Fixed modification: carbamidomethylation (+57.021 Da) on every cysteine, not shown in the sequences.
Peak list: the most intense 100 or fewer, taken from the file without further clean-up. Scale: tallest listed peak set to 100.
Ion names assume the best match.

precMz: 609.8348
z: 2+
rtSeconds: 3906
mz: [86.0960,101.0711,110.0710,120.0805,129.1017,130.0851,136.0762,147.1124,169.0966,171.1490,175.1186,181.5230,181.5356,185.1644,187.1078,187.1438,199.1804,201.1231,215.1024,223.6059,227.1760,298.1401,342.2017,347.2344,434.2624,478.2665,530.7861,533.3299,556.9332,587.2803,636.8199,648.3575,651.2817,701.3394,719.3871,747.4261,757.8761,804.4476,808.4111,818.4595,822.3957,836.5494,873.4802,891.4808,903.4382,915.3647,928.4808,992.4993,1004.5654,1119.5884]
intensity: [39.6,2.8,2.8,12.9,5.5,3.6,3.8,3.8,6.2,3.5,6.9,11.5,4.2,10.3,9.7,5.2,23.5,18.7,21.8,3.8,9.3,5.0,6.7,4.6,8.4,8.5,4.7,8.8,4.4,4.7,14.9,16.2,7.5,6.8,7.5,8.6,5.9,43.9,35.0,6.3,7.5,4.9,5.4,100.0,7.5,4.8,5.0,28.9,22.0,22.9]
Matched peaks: y1 147.1124 | y4 434.2624 | y5 533.3299 | y6 648.3575 | y7 747.4261 | y8 804.4476 | y9 891.4808 | y10 1004.5654 | y11 1119.5884 | b2 215.1024 | y1-H2O 129.1017 | y1-NH3 130.0851 | a2 187.1078 | int(IS) 201.1231 | imm. L/I 86.0960
Peptide candidates: {"VDISGVDVSSIK": 0.99}
Mods: none | Theoretical neutral mass: 1217.6503 Da | Error: +3.9 ppm | Matched intensity: 53% | Cleavages seen: 9 of 11 | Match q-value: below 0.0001 | Protein match: Ribosomal protein RPL6 (RPL6, S8EXW9) | Protein positions: 187-198 | Protein's organism: Toxoplasma gondii

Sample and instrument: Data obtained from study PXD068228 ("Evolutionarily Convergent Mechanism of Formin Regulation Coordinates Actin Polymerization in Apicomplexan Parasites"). The sample material stems from Toxoplasma gondii ME49. Sample conditions: strain: ME49; extract: in-gel tryptic digest. enzyme=trypsin. Instrument for these spectra: Orbitrap Eclipse.